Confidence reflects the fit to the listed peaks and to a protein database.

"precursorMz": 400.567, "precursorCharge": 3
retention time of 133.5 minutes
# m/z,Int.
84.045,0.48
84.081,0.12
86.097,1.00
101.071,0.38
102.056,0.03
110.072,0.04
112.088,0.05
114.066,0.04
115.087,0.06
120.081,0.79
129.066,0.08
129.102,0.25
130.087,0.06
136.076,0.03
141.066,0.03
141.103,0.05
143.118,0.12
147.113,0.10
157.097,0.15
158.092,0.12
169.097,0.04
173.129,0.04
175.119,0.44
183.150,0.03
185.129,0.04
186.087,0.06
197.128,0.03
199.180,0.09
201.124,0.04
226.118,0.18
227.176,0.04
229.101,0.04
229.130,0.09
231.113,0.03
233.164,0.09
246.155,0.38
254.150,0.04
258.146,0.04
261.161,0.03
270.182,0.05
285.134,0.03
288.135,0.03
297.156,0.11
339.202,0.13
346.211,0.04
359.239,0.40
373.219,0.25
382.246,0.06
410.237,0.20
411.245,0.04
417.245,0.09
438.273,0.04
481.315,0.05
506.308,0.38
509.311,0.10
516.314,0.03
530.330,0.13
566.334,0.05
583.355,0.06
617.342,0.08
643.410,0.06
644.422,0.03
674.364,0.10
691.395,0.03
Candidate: APQLVGQFIAR 99%
PTMs: none | Molecular formula: C55H90N16O14 | Calculated monoisotopic mass: 1198.6822 Da | Protein: Programmed cell death protein 4 (PDCD4, Q53EL6) | Protein's organism: Homo sapiens | Neutral mass: 1198.679 Da | Order not fixed by the main ion series: A1-P2
Assigned peaks: y1 (175.119) | y2 (246.155) | y3 (359.239) | y4 (506.308) | y6 (691.395) | b2 (169.097) | b3 (297.156) | b4 (410.237) | b5 (509.311) | b6 (566.334) | y1-NH3 (158.092) | y2-NH3 (229.130) | y5-NH3 (617.342) | y6-NH3 (674.364) | a2 (141.103) | a4 (382.246) | a5 (481.315) | int VG-CO (129.102) | int VG (157.097) | int IA (185.129) | int GQ (186.087) | int PQ (226.118) | int FI-CO (233.164) | int FI (261.161) | int LVG (270.182) | int PQL (339.202) | int PQLV (438.273) | imm Q-NH3 (84.045) | imm L/I (86.097) | imm Q (101.071) | imm R-NH3 (112.088) | imm F (120.081)

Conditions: The sample originates from Homo sapiens. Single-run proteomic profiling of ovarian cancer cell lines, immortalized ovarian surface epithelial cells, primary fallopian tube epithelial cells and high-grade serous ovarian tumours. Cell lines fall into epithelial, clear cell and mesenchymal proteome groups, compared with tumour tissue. Sample details: material: cell line; strain: OVSAHO. enzyme=trypsin. Precursors were fragmented using HCD.